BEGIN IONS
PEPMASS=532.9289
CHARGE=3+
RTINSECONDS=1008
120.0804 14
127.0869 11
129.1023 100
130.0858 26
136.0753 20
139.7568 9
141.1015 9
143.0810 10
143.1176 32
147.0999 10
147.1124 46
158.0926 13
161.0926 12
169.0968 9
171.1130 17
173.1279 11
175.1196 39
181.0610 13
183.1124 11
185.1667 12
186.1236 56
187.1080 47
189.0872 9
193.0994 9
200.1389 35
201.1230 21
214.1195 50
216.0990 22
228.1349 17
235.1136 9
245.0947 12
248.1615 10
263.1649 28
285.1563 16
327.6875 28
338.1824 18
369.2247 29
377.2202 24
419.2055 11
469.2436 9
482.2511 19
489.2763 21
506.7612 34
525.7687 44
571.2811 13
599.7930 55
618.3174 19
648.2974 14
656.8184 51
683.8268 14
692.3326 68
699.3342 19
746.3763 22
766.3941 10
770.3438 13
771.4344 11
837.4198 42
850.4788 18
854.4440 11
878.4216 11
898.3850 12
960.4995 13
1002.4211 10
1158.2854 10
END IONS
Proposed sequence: GGVANGESGDVERPPR (almost certain, 99%)
Modifications: none | Chemical formula: C64H105N23O25 | Calculated monoisotopic mass: 1595.7652 Da | Matched intensity: 38% | Backbone bonds with an ion: 10 of 15 | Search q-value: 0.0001 | Protein's organism: Arabidopsis thaliana | Precursor neutral mass: 1595.765 Da | Residues whose order the peaks leave open: G1-V3, S8-D10
Peak identities: 175.1196 [y1]; 369.2247 [y3]; 263.1649 [y4^2]; 327.6875 [y5^2]; 377.2202 [y6^2]; 506.7612 [y9^2]; 571.2811 [y10^2]; 599.7930 [y11^2]; 656.8184 [y12^2]; 692.3326 [y13^2]; 214.1195 [b3]; 285.1563 [b4]; 158.0926 [y1-17]; 648.2974 [y12-17^2]; 683.8268 [y13-17^2]; 186.1236 [a3]; 228.1349 [internal-GVA]

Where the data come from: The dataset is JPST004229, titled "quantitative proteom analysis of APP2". The sample was prepared from Arabidopsis thaliana. Enzymatic digestion was performed using trypsin. The instrument in this experiment was Orbitrap Exploris 480; ions were fragmented by HCD.